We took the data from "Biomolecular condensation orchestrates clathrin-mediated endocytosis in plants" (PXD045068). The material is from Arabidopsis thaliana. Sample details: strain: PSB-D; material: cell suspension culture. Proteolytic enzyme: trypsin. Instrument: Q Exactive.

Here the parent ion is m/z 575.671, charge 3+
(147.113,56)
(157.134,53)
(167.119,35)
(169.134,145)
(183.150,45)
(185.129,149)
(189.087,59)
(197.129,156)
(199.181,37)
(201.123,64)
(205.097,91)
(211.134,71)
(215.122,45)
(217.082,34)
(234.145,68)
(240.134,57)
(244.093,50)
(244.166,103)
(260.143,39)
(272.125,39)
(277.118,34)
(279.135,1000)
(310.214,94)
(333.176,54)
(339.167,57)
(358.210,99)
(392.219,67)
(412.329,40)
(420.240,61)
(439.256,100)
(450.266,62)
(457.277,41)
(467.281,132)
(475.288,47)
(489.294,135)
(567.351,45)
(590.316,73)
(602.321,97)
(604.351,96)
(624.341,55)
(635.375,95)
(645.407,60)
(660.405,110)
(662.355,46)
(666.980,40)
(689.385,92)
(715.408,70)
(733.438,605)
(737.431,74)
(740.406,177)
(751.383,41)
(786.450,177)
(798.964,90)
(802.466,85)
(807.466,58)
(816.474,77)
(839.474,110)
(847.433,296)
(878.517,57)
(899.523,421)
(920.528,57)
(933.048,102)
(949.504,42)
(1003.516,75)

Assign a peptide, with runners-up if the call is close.
KMPVLEKPLVDQLSK 99%

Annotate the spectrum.
147.113  y1 +K
234.145  y2 +S
475.288  y4 +QL
590.316  y5 +D
689.385  y6 +V
802.466  y7 +L
899.523  y8 +P
450.266  y8 2+
635.375  y11 2+ +LEK
733.438  y13 2+ +PV
489.294  y13 3+
798.964  y14 2+ +M
260.143  b2 +KM
457.277  y4-H2O
737.431  b13-H2O 2+
310.214  int(PVL)
439.256  int(PVLE)
567.351  int(PVLEK)